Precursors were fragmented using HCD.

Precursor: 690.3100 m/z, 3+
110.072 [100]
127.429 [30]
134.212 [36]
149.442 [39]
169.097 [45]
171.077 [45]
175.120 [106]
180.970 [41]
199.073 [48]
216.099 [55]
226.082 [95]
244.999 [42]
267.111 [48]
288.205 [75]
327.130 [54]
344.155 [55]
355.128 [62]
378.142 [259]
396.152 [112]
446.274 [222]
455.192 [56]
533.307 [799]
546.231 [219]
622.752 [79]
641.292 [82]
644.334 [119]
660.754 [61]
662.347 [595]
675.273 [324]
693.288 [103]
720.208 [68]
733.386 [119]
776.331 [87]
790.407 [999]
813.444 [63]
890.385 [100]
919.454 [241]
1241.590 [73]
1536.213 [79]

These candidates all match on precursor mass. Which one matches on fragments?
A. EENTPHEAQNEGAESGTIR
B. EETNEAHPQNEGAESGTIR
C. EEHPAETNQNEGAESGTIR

C, peptide EEHPAETNQNEGAESGTIR. A count of matched b and y ions gives 8 for A, 8 for B and 10 for C.

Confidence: 0.99
Fragment annotation: 175.120 = y1, 288.205 = y2, 446.274 = y4, 533.307 = y5, 662.347 = y6, 733.386 = y7, 790.407 = y8, 919.454 = y9, 396.152 = b3, 693.288 = b6, 644.334 = y6-H2O, 378.142 = b3-H2O, 546.231 = b5-H2O, 675.273 = b6-H2O, 776.331 = b7-H2O, 169.097 = internal PA, 216.099 = internal TN, 267.111 = internal EH, 641.292 = internal PAETNQ, 110.072 = Imm-H